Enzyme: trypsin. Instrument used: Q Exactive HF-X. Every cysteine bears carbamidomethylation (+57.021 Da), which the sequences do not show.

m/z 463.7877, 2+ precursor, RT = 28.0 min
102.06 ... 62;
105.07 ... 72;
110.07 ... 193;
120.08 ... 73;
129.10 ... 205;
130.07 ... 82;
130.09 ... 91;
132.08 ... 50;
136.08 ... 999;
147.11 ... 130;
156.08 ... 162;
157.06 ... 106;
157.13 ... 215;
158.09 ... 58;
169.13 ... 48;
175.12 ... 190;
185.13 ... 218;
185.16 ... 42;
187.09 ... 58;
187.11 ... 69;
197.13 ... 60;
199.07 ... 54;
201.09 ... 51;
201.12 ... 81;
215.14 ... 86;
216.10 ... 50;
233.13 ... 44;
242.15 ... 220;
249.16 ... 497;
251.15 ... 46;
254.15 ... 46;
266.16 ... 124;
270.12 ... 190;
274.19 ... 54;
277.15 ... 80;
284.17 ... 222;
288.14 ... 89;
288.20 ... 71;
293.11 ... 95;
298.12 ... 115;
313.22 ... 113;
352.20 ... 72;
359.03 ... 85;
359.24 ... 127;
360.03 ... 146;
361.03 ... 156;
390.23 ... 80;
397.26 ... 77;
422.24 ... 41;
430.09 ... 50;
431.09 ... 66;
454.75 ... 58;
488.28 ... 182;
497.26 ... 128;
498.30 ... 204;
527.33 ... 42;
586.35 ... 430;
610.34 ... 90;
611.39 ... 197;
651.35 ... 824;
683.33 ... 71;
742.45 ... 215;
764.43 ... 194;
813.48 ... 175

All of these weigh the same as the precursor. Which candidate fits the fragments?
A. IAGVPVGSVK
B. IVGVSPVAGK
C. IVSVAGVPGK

A fits best. The counts of b and y ions that match are 7 for A, 2 for B and 3 for C.

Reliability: 99%
Fragment assignments: 147.11 -> y1, 390.23 -> y4, 586.35 -> y6, 742.45 -> y8, 813.48 -> y9, 185.13 -> b2, 242.15 -> b3, 129.10 -> y1-H2O, 130.09 -> y1-NH3, 157.13 -> a2